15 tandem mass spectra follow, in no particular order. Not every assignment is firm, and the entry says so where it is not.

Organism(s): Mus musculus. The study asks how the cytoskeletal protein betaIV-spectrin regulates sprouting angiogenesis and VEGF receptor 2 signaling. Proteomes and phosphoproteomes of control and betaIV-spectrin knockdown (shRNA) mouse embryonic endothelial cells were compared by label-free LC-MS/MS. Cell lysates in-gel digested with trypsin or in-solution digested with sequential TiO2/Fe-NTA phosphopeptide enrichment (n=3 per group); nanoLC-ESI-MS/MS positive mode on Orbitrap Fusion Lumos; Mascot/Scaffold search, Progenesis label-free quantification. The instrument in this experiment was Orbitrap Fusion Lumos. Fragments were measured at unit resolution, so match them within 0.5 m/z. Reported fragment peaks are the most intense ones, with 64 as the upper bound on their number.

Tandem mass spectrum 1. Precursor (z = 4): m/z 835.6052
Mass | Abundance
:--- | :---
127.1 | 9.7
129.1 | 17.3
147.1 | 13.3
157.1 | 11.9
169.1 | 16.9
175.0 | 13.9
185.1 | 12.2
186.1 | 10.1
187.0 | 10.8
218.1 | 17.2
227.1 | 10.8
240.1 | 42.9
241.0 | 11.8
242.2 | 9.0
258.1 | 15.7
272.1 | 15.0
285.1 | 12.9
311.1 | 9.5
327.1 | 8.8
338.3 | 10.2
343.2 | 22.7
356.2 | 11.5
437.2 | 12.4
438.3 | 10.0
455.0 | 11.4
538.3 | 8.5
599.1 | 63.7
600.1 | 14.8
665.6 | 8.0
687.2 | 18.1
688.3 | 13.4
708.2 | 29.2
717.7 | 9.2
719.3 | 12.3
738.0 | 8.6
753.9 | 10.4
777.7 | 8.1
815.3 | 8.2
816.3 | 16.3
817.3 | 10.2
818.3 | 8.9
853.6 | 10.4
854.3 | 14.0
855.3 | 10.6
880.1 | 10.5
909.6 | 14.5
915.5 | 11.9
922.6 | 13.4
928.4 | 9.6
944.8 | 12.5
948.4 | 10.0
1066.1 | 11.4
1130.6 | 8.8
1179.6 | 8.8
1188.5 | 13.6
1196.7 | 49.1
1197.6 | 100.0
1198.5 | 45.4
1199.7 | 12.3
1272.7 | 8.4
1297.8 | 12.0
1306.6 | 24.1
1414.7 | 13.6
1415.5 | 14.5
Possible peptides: no reliable match

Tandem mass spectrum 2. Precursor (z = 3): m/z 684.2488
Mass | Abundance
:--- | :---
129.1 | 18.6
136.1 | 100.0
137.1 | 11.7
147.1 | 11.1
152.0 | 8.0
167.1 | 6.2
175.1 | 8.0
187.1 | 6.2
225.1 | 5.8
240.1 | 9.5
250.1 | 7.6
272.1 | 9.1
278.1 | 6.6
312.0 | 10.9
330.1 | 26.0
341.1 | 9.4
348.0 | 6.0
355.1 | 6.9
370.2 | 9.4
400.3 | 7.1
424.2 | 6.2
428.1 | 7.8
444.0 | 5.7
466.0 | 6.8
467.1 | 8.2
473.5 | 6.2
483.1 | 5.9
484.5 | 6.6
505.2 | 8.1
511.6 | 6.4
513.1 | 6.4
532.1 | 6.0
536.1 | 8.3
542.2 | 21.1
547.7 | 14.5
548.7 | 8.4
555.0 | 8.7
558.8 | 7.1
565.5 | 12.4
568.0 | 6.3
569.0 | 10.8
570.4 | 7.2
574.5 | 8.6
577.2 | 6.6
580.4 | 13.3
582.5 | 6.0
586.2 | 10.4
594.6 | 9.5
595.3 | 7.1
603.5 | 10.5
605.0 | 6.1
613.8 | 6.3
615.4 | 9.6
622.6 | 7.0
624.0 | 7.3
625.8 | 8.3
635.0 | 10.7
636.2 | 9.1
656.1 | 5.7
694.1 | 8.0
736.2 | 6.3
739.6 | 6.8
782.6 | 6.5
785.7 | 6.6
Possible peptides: {"QQS[+79.9663]S[+79.9663]SS[+79.9663]KGDS[+79.9663]PELKPR": "less likely, 35%", "QQS[+79.9663]SS[+79.9663]S[+79.9663]KGDS[+79.9663]PELKPR": "less likely, 25%", "QQS[+79.9663]S[+79.9663]S[+79.9663]SKGDS[+79.9663]PELKPR": "less likely, 20%", "QQSS[+79.9663]S[+79.9663]S[+79.9663]KGDS[+79.9663]PELKPR": "less likely, 15%"}
Peak identities for the leading candidate:
| m/z | ion |
|---|---|
| 175.1 | y1 |
| 240.1 | b2-NH3 |
| 272.1 | y2 |
| 400.3 | y3 |
| 424.2 | b3 |
| 555.0 | y10-H3PO4++ |
| 656.1 | b11-H3PO4++ |

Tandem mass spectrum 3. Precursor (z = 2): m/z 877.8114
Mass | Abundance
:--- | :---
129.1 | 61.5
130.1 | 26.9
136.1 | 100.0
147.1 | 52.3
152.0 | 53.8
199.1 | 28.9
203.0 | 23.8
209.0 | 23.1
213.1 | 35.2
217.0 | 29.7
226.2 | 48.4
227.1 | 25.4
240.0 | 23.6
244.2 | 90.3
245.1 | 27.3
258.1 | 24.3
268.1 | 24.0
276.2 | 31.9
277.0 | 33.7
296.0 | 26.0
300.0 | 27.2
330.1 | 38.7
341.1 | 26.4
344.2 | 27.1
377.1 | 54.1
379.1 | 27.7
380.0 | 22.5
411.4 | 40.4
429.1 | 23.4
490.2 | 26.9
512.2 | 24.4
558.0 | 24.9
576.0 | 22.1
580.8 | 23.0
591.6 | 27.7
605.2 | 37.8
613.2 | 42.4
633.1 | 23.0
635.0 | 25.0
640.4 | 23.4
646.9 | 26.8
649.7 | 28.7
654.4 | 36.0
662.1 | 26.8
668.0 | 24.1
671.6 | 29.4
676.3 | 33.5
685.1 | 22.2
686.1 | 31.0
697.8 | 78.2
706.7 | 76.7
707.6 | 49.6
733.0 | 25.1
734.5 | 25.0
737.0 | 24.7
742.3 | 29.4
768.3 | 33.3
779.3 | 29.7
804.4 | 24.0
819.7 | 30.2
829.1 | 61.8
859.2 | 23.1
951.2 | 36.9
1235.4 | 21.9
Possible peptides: {"ESDDSDEEY[+79.9663]DLTEK": "more likely than not, 70%", "ESDDS[+79.9663]DEEYDLTEK": "less likely, 25%", "ES[+79.9663]DDSDEEYDLTEK": "less likely, 5%"}
Peak identities for the leading candidate:
| m/z | ion |
|---|---|
| 129.1 | y1-H2O |
| 147.1 | y1 |
| 199.1 | b2-H2O |
| 217.0 | b2 |
| 258.1 | y2-H2O |
| 276.2 | y2 |
| 377.1 | y3 |
| 429.1 | b4-H2O |
| 490.2 | y4 |
| 605.2 | y5 |

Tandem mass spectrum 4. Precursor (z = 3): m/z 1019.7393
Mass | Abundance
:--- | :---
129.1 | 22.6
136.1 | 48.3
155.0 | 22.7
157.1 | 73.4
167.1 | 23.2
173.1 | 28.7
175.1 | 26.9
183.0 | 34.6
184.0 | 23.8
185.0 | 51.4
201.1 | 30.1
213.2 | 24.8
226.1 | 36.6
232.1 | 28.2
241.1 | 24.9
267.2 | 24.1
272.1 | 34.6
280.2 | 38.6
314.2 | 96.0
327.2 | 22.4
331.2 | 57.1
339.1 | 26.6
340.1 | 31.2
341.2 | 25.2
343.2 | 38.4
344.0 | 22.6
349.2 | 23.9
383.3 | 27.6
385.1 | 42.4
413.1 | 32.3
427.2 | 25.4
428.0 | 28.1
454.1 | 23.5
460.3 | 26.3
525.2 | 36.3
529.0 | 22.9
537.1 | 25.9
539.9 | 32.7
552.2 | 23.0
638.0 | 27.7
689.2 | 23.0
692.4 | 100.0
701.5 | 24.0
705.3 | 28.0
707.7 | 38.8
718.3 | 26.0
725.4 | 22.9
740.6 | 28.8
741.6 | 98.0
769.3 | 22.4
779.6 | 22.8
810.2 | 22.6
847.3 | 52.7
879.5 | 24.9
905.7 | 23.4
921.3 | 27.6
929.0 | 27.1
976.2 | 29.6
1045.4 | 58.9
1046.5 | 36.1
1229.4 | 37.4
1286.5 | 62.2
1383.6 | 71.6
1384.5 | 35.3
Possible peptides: no confident match

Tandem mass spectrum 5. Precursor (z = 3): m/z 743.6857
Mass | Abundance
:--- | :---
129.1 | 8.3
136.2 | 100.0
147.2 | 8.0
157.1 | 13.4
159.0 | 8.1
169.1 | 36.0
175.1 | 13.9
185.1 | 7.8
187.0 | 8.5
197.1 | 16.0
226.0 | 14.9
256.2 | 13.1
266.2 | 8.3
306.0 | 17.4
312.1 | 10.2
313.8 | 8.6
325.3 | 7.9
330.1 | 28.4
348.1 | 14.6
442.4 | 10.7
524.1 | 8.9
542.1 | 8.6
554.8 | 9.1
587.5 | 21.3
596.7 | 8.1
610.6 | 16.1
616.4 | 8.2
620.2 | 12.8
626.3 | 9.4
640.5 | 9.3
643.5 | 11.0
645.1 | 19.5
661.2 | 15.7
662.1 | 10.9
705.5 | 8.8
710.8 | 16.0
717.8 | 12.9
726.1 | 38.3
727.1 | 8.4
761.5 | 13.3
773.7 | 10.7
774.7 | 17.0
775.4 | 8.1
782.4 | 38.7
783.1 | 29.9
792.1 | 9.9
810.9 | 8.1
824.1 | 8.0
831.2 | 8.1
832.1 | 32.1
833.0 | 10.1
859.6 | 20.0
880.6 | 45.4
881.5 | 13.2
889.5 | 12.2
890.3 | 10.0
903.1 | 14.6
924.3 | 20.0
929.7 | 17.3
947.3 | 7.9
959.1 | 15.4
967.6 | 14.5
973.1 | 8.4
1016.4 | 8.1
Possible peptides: {"VSS[+79.9663]PVLETVQQRT[+79.9663]PSRER": "less likely, 30%", "VSS[+79.9663]PVLETVQQRTPS[+79.9663]RER": "less likely, 25%", "VSSPVLETVQQRT[+79.9663]PS[+79.9663]RER": "less likely, 15%", "VSSPVLET[+79.9663]VQQRT[+79.9663]PSRER": "less likely, 5%"}
Peak identities for the leading candidate:
| m/z | ion |
|---|---|
| 157.1 | y1-H2O |
| 169.1 | b2-H2O |
| 175.1 | y1 |
| 187.0 | b2 |
| 256.2 | b3-H3PO4 |
| 626.3 | y5-H2O or y15+++ |
| 973.1 | y16-H3PO4++ |

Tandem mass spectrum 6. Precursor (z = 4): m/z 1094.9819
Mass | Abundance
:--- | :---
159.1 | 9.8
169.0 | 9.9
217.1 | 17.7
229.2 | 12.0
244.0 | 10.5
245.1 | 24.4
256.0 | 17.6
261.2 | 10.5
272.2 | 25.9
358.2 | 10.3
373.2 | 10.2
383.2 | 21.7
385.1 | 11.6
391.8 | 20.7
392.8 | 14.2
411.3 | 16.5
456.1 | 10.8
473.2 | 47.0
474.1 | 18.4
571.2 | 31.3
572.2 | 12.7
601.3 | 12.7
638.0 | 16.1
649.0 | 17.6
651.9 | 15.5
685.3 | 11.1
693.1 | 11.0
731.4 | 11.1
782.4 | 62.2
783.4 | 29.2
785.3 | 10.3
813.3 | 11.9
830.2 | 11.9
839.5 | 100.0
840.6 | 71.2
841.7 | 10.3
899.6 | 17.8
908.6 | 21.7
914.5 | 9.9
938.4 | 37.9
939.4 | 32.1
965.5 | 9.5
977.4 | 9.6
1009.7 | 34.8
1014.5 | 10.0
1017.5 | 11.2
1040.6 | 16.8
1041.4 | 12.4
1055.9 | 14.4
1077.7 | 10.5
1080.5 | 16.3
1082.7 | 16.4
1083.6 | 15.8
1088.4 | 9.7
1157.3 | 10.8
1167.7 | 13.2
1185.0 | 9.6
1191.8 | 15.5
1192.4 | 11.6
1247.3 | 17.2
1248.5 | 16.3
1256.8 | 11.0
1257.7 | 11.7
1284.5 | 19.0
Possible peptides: unknown

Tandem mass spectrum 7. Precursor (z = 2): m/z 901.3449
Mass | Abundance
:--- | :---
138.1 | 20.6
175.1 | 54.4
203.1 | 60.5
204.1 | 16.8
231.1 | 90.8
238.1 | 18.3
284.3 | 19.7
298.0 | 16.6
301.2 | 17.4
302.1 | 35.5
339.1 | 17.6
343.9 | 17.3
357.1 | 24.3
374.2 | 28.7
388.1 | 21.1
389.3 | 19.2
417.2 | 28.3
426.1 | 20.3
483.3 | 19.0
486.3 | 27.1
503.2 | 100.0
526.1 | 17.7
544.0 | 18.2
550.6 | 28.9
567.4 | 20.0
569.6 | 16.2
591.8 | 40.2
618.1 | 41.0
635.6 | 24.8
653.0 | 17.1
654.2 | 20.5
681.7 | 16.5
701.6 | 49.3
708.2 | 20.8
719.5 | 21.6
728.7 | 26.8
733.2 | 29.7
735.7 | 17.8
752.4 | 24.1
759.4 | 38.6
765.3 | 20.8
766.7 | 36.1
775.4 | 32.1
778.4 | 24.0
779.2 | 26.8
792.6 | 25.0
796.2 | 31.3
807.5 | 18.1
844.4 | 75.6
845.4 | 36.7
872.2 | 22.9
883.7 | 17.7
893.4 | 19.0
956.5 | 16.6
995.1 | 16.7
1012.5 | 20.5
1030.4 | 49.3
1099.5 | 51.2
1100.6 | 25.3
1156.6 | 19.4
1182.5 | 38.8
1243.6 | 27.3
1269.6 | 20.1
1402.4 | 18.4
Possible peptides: {"TEADSTS[+79.9663]EGPEDEAQR": "more likely than not, 70%", "TEADS[+79.9663]TSEGPEDEAQR": "less likely, 20%"}
Peak identities for the leading candidate:
| m/z | ion |
|---|---|
| 175.1 | y1 |
| 203.1 | a2 |
| 231.1 | b2 |
| 302.1 | b3 |
| 357.1 | y3-NH3 |
| 374.2 | y3 |
| 417.2 | b4 |
| 503.2 | y4 |
| 618.1 | y5 |
| 844.4 | y7 |
| 845.4 | y7 13C |
| 1030.4 | y9 |
| 1099.5 | y10-H3PO4 |
| 1100.6 | y10-H3PO4 13C |

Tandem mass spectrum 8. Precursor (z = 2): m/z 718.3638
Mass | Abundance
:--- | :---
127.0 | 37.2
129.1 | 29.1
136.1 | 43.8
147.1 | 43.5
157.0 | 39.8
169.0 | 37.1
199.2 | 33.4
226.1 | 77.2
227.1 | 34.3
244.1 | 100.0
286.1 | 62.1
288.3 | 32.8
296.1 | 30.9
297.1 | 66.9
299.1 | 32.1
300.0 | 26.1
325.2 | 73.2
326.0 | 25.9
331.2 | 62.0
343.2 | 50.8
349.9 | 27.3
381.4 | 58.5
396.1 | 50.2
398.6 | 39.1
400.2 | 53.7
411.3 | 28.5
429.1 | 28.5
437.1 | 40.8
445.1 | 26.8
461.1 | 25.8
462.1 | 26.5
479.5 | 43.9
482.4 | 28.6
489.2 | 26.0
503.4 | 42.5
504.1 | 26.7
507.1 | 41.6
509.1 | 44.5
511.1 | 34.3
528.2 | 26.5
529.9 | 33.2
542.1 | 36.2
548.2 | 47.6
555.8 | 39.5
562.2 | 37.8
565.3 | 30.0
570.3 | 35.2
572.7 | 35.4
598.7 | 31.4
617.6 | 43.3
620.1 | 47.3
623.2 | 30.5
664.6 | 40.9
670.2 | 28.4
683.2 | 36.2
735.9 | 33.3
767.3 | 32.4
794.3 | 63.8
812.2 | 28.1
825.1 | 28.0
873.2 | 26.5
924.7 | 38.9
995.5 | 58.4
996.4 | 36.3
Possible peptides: {"ENVALQLGLS[+79.9663]PSK": "highly likely, 90%", "ENVALQLGLSPS[+79.9663]K": "less likely, 5%"}
Theoretical neutral mass: 1434.7120 Da
Peak identities for the leading candidate:
| m/z | ion |
|---|---|
| 129.1 | y1-H2O |
| 147.1 | y1 |
| 226.1 | b2-H2O |
| 244.1 | b2 |
| 325.2 | b3-H2O |
| 331.2 | y3 |
| 343.2 | b3 |
| 396.1 | b4-H2O |
| 400.2 | y4-H3PO4 |
| 570.3 | y6-H3PO4 |
| 995.5 | y10-H3PO4 |
| 996.4 | y10-H3PO4 13C |

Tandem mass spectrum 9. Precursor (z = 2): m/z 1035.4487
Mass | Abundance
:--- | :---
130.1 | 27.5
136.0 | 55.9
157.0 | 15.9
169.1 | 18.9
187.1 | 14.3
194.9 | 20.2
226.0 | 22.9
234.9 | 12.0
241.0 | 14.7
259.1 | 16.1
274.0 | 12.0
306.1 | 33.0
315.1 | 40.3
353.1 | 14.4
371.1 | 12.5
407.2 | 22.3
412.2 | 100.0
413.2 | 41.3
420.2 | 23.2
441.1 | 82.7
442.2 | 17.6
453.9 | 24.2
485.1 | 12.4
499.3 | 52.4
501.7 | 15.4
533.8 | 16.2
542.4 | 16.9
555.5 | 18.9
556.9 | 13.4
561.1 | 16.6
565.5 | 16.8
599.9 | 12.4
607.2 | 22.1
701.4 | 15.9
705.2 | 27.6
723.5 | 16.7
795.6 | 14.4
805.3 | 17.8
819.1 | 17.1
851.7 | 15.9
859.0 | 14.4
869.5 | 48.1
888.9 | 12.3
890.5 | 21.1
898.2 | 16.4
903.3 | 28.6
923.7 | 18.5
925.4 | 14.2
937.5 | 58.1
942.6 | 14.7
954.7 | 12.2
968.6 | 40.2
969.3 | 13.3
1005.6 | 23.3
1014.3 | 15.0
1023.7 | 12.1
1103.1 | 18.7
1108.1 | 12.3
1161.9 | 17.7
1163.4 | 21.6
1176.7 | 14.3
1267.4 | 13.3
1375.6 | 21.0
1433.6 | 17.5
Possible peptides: {"RS[+79.9663]SQPS[+79.9663]PTTVPASDSPPAK": "about even, 60%", "RSS[+79.9663]QPS[+79.9663]PTTVPASDSPPAK": "less likely, 35%"}
Peak identities for the leading candidate:
| m/z | ion |
|---|---|
| 130.1 | y1-NH3 |
| 306.1 | b2-H2O |
| 315.1 | y3 |
| 412.2 | y4 |
| 441.1 | b4-H3PO4 |
| 442.2 | b4-H3PO4 13C |
| 499.3 | y5 |
| 701.4 | y7 |
| 869.5 | y9 |
| 903.3 | b8-H3PO4 |
| 968.6 | y10 |

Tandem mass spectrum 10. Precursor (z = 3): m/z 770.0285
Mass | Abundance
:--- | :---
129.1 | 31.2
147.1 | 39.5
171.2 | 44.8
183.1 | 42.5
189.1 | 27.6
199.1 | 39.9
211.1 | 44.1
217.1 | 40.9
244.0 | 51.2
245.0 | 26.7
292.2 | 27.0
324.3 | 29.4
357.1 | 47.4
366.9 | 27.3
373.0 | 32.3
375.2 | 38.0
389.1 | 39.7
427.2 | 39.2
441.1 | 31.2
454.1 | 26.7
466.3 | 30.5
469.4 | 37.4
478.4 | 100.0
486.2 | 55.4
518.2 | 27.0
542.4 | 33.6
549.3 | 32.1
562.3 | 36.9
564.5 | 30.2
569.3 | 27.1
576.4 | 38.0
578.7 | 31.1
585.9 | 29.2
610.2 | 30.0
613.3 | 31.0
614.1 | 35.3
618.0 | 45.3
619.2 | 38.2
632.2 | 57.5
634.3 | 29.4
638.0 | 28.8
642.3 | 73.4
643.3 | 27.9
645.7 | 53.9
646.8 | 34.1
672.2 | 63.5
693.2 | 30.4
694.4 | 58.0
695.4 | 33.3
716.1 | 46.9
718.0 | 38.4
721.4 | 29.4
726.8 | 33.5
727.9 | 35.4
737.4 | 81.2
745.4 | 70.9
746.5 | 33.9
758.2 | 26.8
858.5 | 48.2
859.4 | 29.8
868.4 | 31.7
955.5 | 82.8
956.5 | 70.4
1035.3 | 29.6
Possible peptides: no peptide assigned

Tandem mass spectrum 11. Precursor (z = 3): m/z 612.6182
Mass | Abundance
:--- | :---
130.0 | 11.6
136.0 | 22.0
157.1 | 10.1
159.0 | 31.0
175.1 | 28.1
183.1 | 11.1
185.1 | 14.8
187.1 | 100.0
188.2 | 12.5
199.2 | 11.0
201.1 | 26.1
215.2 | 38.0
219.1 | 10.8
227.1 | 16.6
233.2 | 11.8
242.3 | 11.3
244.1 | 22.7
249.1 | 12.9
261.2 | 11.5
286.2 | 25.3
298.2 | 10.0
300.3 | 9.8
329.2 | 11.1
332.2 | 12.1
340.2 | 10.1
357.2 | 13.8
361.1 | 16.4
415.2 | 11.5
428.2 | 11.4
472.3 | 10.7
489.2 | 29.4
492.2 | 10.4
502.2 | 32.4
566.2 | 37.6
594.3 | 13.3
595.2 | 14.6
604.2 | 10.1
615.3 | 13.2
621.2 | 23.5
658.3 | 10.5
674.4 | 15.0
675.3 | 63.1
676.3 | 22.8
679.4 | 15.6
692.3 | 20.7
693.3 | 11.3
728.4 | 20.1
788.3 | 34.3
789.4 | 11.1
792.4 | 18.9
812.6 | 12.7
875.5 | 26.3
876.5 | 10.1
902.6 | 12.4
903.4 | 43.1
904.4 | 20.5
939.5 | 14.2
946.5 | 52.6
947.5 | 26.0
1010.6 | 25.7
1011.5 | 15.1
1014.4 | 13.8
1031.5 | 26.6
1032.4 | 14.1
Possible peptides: {"M[+15.9949]TDQEAIQDLWQWR": "highly likely, 90%", "DAVQNFLDIIS[+79.9663]ALT[+79.9663]R": "less likely, 5%"}
Theoretical neutral mass: 1834.8308 Da
Peak identities for the leading candidate:
| m/z | ion |
|---|---|
| 157.1 | y1-H2O |
| 159.0 | Imm-W |
| 175.1 | y1 |
| 249.1 | b2 |
| 361.1 | y2 |
| 472.3 | y3-NH3 |
| 489.2 | y3 |
| 492.2 | b4 |
| 604.2 | b5-NH3 |
| 621.2 | b5 |
| 658.3 | y4-NH3 |
| 674.4 | b11++ |
| 675.3 | y4 |
| 676.3 | y4 13C |
| 692.3 | b6 |
| 693.3 | b6 13C |
| 788.3 | y5 |
| 789.4 | y5 13C |
| 903.4 | y6 |
| 904.4 | y6 13C |
| 1014.4 | y7-NH3 |
| 1031.5 | y7 |
| 1032.4 | y7 13C |

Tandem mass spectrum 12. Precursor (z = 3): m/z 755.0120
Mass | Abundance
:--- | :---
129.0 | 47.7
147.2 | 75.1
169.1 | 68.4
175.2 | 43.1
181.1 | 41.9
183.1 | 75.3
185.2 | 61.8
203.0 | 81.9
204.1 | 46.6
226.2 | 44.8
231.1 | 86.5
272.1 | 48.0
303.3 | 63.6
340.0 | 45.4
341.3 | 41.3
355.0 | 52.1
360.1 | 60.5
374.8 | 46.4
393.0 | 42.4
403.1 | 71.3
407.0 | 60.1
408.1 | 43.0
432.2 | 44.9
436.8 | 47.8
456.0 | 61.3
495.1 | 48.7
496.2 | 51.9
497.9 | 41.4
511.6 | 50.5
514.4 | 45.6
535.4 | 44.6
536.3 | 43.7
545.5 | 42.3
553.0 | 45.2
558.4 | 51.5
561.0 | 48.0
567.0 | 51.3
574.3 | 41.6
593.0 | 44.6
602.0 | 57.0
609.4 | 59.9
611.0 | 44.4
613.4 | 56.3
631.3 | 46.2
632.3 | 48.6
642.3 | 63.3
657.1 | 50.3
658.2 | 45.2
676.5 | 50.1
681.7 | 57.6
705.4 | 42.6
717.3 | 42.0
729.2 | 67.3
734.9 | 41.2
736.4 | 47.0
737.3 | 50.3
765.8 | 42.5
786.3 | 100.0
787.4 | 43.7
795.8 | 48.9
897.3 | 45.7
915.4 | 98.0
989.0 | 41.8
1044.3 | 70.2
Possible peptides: no peptide assigned

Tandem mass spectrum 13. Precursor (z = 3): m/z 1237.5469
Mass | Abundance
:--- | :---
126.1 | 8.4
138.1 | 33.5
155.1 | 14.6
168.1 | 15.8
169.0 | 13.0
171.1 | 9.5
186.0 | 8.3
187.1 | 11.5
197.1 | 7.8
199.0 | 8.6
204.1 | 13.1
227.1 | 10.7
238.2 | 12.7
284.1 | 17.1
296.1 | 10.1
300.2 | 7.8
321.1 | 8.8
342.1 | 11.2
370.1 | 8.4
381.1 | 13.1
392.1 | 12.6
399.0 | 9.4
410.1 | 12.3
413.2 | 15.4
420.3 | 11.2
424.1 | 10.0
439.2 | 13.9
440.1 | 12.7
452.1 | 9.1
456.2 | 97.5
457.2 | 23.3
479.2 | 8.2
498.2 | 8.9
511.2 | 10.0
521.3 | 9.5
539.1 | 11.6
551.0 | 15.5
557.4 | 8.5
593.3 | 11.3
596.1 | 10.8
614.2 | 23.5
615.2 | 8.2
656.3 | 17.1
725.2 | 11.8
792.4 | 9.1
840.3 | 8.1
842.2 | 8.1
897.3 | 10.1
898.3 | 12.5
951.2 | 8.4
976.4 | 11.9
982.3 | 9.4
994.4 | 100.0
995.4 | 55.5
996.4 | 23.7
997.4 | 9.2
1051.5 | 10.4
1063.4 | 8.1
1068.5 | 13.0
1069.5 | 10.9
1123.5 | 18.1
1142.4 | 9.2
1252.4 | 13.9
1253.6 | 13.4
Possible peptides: not identified

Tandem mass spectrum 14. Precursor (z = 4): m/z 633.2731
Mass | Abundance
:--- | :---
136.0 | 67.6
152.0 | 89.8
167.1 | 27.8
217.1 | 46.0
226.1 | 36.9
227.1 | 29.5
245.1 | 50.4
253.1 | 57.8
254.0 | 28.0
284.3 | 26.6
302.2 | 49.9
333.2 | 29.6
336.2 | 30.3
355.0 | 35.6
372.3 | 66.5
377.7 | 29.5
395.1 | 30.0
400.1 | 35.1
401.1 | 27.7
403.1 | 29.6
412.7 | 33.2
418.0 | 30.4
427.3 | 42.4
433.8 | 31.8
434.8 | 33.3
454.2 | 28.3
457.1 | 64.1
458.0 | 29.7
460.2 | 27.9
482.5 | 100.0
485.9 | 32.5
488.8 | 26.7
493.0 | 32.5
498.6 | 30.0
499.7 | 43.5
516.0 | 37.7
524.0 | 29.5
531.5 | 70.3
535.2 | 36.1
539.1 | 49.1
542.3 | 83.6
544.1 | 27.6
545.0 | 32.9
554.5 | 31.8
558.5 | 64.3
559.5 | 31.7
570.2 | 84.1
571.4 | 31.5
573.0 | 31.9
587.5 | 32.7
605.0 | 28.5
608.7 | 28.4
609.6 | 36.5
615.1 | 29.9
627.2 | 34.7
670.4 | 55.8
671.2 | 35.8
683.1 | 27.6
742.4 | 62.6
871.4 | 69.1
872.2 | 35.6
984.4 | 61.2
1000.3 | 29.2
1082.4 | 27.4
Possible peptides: {"DHFGLEGDEESTMLEDSVS[+79.9663]PKK": "highly likely, 90%", "DHFGLEGDEESTMLEDS[+79.9663]VSPKK": "less likely, 5%"}
Theoretical neutral mass: 2529.0618 Da
Peak identities for the leading candidate:
| m/z | ion |
|---|---|
| 253.1 | b2 |
| 372.3 | y3 |
| 400.1 | b3 |
| 457.1 | b4 |
| 539.1 | y4 |
| 570.2 | b5 |
| 571.4 | b5 13C |
| 742.4 | y7-H3PO4 |
| 871.4 | b8 |
| 872.2 | b8 13C |
| 1000.3 | b9 |
| 1082.4 | y9 |

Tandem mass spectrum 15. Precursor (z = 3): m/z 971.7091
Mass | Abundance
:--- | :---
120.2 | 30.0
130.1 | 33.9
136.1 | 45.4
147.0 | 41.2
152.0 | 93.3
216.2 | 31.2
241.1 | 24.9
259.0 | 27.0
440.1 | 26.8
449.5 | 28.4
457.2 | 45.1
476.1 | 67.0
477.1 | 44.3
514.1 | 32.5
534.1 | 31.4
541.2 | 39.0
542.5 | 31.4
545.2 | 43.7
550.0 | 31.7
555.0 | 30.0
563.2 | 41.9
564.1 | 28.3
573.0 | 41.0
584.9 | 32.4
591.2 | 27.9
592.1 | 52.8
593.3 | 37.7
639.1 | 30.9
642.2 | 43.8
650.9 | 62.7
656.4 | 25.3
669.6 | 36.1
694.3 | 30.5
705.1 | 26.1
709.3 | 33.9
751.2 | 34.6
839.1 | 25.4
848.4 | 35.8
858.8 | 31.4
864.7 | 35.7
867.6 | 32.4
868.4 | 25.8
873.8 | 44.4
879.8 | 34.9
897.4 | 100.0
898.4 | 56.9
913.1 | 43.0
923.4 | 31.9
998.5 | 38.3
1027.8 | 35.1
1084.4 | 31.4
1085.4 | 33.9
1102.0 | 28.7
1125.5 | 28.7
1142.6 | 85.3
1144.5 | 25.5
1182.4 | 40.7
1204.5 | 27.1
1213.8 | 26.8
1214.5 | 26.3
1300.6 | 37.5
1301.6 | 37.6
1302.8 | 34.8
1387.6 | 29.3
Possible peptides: unknown